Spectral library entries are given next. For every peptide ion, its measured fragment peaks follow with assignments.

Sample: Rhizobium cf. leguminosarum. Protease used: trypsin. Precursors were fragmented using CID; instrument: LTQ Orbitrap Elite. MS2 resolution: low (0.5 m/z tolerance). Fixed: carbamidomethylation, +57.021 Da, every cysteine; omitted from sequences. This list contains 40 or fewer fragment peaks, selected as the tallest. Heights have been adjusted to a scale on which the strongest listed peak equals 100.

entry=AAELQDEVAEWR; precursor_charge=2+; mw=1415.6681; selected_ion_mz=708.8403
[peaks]
m/z:361.08 intensity:42 assignment:y2
m/z:421.05 intensity:17
m/z:442.57 intensity:25
m/z:490.09 intensity:49 assignment:y3
m/z:561.18 intensity:76 assignment:y4
m/z:595.17 intensity:15
m/z:618.19 intensity:35
m/z:637.62 intensity:18
m/z:660.27 intensity:26 assignment:y5
m/z:673.47 intensity:18
m/z:673.79 intensity:20 assignment:y11²⁺
m/z:691.10 intensity:19
m/z:696.58 intensity:17
m/z:699.31 intensity:43
m/z:699.67 intensity:24 assignment:p-H2O²⁺
m/z:700.24 intensity:17
m/z:747.22 intensity:33
m/z:764.19 intensity:16
m/z:789.22 intensity:19 assignment:y6
m/z:824.77 intensity:18
m/z:825.34 intensity:64
m/z:825.77 intensity:100
m/z:826.21 intensity:38
m/z:856.34 intensity:37 assignment:b8
m/z:860.33 intensity:19
m/z:861.27 intensity:18
m/z:884.36 intensity:66
m/z:904.34 intensity:59 assignment:y7
m/z:904.87 intensity:24
m/z:905.22 intensity:29
m/z:927.38 intensity:20 assignment:b9
m/z:958.31 intensity:15
m/z:960.38 intensity:23
m/z:968.87 intensity:37
m/z:969.42 intensity:50
m/z:997.54 intensity:36
m/z:1032.38 intensity:64 assignment:y8
m/z:1056.38 intensity:26 assignment:b10
m/z:1145.50 intensity:23 assignment:y9
m/z:1243.54 intensity:22
Confidence: firm, 99%

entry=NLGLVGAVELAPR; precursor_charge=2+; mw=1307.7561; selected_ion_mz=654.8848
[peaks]
m/z:255.97 intensity:17
m/z:261.99 intensity:16
m/z:272.01 intensity:31 assignment:y2
m/z:285.00 intensity:15 assignment:b3
m/z:341.04 intensity:14
m/z:343.14 intensity:19 assignment:y3
m/z:369.00 intensity:12
m/z:375.09 intensity:24
m/z:398.09 intensity:21 assignment:b4
m/z:470.65 intensity:13
m/z:480.18 intensity:16 assignment:b5-NH3
m/z:488.18 intensity:17
m/z:497.19 intensity:24 assignment:b5
m/z:532.17 intensity:15
m/z:540.72 intensity:12
m/z:562.66 intensity:34
m/z:585.26 intensity:26 assignment:y5
m/z:617.09 intensity:14
m/z:636.27 intensity:17
m/z:637.20 intensity:16
m/z:645.26 intensity:39
m/z:645.78 intensity:35 assignment:p-H2O²⁺
m/z:684.22 intensity:17 assignment:y6
m/z:707.20 intensity:17
m/z:724.36 intensity:14 assignment:b8
m/z:741.35 intensity:12
m/z:777.35 intensity:63
m/z:812.42 intensity:66 assignment:y8
m/z:843.22 intensity:12
m/z:889.37 intensity:18
m/z:911.46 intensity:45 assignment:y9
m/z:934.44 intensity:19
m/z:940.38 intensity:100
m/z:966.46 intensity:29 assignment:b10
m/z:1020.46 intensity:17 assignment:b11-NH3
m/z:1037.54 intensity:46 assignment:b11
m/z:1047.52 intensity:36
m/z:1053.50 intensity:25
m/z:1081.64 intensity:15 assignment:y11
m/z:1124.55 intensity:29
Confidence: firm, 99%

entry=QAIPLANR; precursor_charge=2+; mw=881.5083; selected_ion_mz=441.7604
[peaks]
m/z:174.85 intensity:2 assignment:y1
m/z:182.98 intensity:2 assignment:b2-NH3
m/z:199.83 intensity:2 assignment:b2
m/z:206.92 intensity:4
m/z:234.92 intensity:3
m/z:260.01 intensity:1
m/z:266.87 intensity:5
m/z:267.98 intensity:3
m/z:285.49 intensity:31 assignment:y5²⁺
m/z:285.98 intensity:9
m/z:288.98 intensity:2 assignment:y2
m/z:294.93 intensity:3 assignment:b3-H2O
m/z:296.00 intensity:4 assignment:b3-NH3
m/z:313.00 intensity:13 assignment:b3
m/z:314.09 intensity:2
m/z:334.02 intensity:2
m/z:360.02 intensity:6 assignment:y3
m/z:406.02 intensity:2
m/z:407.09 intensity:2
m/z:418.02 intensity:3
m/z:424.11 intensity:8
m/z:425.04 intensity:6
m/z:430.03 intensity:2
m/z:431.68 intensity:3
m/z:432.65 intensity:100 assignment:p-H2O²⁺
m/z:433.01 intensity:53
m/z:460.17 intensity:2
m/z:506.18 intensity:2 assignment:b5-NH3
m/z:541.65 intensity:2
m/z:549.10 intensity:3
m/z:570.20 intensity:34 assignment:y5
m/z:571.19 intensity:8 assignment:y5 isotope
m/z:589.18 intensity:10
m/z:618.67 intensity:6
m/z:619.12 intensity:6
m/z:648.21 intensity:10
m/z:649.21 intensity:3
m/z:660.27 intensity:3
m/z:683.34 intensity:2 assignment:y6
m/z:752.22 intensity:6
Confidence: good, 95%